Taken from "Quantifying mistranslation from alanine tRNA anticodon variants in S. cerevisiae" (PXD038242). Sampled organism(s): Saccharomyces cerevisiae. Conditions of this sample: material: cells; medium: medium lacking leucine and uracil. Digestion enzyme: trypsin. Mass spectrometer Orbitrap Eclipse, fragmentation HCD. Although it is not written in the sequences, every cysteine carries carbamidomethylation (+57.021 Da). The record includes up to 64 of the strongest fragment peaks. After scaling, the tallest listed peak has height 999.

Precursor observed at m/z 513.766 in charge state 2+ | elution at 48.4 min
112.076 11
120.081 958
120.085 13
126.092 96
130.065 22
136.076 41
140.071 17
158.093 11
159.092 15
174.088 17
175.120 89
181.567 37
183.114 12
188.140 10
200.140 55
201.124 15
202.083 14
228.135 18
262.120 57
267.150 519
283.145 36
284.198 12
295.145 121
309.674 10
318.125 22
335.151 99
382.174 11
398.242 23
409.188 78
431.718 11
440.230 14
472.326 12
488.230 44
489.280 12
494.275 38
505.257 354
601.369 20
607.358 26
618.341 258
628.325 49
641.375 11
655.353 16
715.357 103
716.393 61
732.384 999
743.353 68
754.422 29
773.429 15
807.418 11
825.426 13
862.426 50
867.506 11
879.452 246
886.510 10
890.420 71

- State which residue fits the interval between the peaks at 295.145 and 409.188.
  The peaks are 114.043 apart, matching asparagine (N) with residue mass 114.043.

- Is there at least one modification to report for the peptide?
  Yes; acetylation on K5.

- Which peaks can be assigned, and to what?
  immonium F	120.081
immonium K(ac)-NH3	126.092
y1-NH3	158.093
y1	175.120
int NI-CO	200.140
int NI	228.135
int FN	262.120
a2	267.150
int IK[+42.0106]	284.198
b2	295.145
y4 2+	309.674
y2-NH3	318.125
y2	335.151
int NIK[+42.0106]	398.242
b3	409.188
y6-NH3 2+	431.718
y6 2+	440.230
y3-NH3	488.230
y3	505.257
y4	618.341
y5-NH3	715.357
y5	732.384
y6-NH3	862.426
y6	879.452

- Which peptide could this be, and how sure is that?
  FFNIK[+42.0106]CR (99%)

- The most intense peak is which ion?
  That peak, m/z 732.384, is y5: the last 5 residues (NIKCR), charge 1+.

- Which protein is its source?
  C-1-tetrahydrofolate synthase, cytoplasmic (ADE3, P07245), residues 692 to 698.

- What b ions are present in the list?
  b2 and b3.